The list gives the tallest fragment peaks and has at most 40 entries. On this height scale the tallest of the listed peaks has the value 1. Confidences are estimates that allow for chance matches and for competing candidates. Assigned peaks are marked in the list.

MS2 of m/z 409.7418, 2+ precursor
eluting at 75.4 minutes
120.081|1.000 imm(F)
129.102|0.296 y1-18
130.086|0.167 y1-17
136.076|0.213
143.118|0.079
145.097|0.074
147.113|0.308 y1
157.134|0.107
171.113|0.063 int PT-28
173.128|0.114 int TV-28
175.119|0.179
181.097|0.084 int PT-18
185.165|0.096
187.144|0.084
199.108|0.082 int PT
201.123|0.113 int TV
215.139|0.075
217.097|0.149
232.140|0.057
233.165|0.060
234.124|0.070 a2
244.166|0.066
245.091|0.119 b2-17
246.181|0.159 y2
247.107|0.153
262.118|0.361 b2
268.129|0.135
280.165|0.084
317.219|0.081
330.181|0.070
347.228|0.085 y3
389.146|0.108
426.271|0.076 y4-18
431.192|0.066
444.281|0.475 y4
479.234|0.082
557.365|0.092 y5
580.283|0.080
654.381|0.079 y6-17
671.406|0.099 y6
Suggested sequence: FNIPTVK
Chance of being right: 99%
Mods: none; Monoisotopic mass: 817.4698 Da; Mass error: -0.9 ppm; Bonds covered: 6 of 6; Residues whose order the peaks leave open: none

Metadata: The digestion used trypsin. Fragmentation was carried out by HCD, with Orbitrap Fusion as the instrument.